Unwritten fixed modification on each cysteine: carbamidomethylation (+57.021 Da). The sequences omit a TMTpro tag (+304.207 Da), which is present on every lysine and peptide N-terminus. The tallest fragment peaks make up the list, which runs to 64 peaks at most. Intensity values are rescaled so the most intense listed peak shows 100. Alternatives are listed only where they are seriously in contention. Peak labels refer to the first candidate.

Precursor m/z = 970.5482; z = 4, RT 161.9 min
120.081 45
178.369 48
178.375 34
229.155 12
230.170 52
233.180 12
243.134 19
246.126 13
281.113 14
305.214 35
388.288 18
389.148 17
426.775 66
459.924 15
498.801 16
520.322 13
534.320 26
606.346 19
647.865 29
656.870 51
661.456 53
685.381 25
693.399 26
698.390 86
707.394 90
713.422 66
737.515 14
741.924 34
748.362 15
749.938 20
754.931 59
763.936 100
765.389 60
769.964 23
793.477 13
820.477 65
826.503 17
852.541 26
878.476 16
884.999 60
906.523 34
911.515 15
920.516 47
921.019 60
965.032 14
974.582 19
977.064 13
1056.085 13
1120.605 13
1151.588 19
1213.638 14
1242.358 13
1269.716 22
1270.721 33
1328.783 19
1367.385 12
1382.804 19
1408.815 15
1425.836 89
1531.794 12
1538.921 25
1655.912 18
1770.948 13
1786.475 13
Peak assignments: 229.155: y2 +PL | 661.456: y3 +K | 974.582: y6 +PTD | 1328.783: y9 +PTR | 1425.836: y10 +P | 713.422: y10 2+ | 1538.921: y11 +L | 769.964: y11 2+ | 826.503: y12 2+ +I | 906.523: y13 2+ +C | 1056.085: y16 2+ +ALD | 737.515: b1 +K | 852.541: b2 +D | 426.775: b2 2+ | 498.801: b4 2+ +GS | 534.320: b5 2+ +A | 606.346: b7 2+ +SG | 656.870: b8 2+ +T | 707.394: b9 2+ +T | 763.936: b10 2+ +L | 820.477: b11 2+ +L | 884.999: b12 2+ +E | 920.516: b13 2+ +A | 977.064: b14 2+ +L | 1408.815: y10-NH3 | 647.865: b8-H2O 2+ | 698.390: b9-H2O 2+ | 754.931: b10-H2O 2+ | 911.515: b13-H2O 2+ | 243.134: internal LE | 389.148: internal LDC | 305.214: cleaved tag | 921.019: b13 2+ iso1
Possible peptides: {"KDGSASGTTLLEALDCILPPTRPTDKPL": "99%"}
Mods: only the fixed ones
Error: -0.2 ppm
Share of listed intensity explained: 65%
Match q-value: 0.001
Specificity: one end was not made by the enzyme
Residues whose order the peaks leave open: G3-S4, S6-G7, P20-R22, P23-D25, P27-L28

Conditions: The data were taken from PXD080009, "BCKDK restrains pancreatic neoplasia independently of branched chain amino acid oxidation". The sample was taken from Mus musculus. The sample: material: pancreas tissue; extract: phosphopeptide enrichment (Fe-NTA). The digestion used trypsin. Fragmentation was carried out by HCD, with Orbitrap Fusion Lumos as the instrument.